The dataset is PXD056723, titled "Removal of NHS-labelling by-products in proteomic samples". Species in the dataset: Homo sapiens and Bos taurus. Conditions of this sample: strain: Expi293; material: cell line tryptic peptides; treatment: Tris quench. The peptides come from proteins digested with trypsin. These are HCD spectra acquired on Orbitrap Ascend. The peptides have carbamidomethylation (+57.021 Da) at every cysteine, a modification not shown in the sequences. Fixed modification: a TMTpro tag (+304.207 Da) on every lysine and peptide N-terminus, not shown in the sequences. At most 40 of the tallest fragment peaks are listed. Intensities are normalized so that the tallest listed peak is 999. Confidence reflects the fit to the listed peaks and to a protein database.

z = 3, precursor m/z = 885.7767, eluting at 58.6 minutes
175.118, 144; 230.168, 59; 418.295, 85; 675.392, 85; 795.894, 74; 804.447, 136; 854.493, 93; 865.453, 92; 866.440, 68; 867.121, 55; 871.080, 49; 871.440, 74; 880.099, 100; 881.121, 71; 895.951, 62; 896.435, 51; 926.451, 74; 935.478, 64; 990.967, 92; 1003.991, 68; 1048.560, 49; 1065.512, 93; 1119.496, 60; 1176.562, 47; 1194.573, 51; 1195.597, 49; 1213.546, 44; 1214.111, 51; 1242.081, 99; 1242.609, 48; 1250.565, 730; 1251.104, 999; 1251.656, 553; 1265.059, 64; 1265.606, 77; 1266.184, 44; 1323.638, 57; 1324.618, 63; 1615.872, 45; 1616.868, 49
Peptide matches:
- LQEEMLQREEAENTLQSFR (99%)
Modifications: only the fixed ones
Formula: C106[13C]7H184N30[15N]2O39S
Mass error: -8.0 ppm
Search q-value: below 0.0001
Protein: Vimentin (VIM, P08670)
Organism: Homo sapiens
Observed mass: 2654.308 Da
Residues whose order the peaks leave open: Q2-E3, Q7-R8, A11-E12, N13-F18
Assigned peaks:
175.118, 144 (y1); 230.168, 59 (n/a); 418.295, 85 (b1); 675.392, 85 (b3); 795.894, 74 (b10(2+)); 804.447, 136 (b4); 854.493, 93 (n/a); 865.453, 92 (y7); 866.440, 68 (n/a); 867.121, 55 (n/a); 871.080, 49 (n/a); 871.440, 74 (n/a); 880.099, 100 (precursor-NH3(3+)); 881.121, 71 (n/a); 895.951, 62 (b12(2+)); 896.435, 51 (n/a); 926.451, 74 (y15(2+)); 935.478, 64 (b5); 990.967, 92 (y16(2+)); 1003.991, 68 (n/a); 1048.560, 49 (b6); 1065.512, 93 (y9); 1119.496, 60 (n/a); 1176.562, 47 (y10-H2O); 1194.573, 51 (y10); 1195.597, 49 (n/a); 1213.546, 44 (n/a); 1214.111, 51 (n/a); 1242.081, 99 (n/a); 1242.609, 48 (n/a); 1250.565, 730 (n/a); 1251.104, 999 (n/a); 1251.656, 553 (n/a); 1265.059, 64 (n/a); 1265.606, 77 (n/a); 1266.184, 44 (n/a); 1323.638, 57 (y11); 1324.618, 63 (n/a); 1615.872, 45 (n/a); 1616.868, 49 (n/a)